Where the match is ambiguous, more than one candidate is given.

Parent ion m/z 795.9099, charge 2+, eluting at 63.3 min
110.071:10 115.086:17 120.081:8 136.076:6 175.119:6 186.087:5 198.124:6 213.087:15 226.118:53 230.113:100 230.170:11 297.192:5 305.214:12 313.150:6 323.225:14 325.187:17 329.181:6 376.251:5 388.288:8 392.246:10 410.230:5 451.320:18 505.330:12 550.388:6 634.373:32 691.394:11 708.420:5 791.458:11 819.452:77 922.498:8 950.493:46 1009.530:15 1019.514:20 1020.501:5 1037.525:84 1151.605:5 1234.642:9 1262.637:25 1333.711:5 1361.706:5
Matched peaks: 230.113 is y2, 329.181 is y3, 392.246 is b1, 505.330 is b2, 634.373 is b3, 691.394 is b4, 819.452 is b5, 950.493 is b6, 1037.525 is b7, 1262.637 is b9, 1361.706 is b10, 213.087 is y2-NH3, 1019.514 is b7-H2O, 1020.501 is b7-NH3, 791.458 is a5, 922.498 is a6, 1009.530 is a7, 1234.642 is a9, 1333.711 is a10, 186.087 is int(GQ), 198.124 is int(PQ-CO), 226.118 is int(PQ), 313.150 is int(SPQ), 325.187 is int(PQV), 305.214 is whole tag
Best match: (tmtpro)-SLEGQMSPQVPN (99%)
Modified residues: a TMTpro tag on the N-terminus | Molecular formula: C61[13C]7H112N16[15N]2O23S | Calculated monoisotopic mass: 1589.8044 Da | Matched intensity: 82% | Cleavages seen: 9 of 11 | Protein: Reticulon-3 (Rtn3, Q6RJR6) | Species: Rattus norvegicus | Neutral mass: 1589.805 Da

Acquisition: Biological source: Rattus norvegicus. Protein digestion was performed with trypsin. Instrument of acquisition: Q Exactive HF.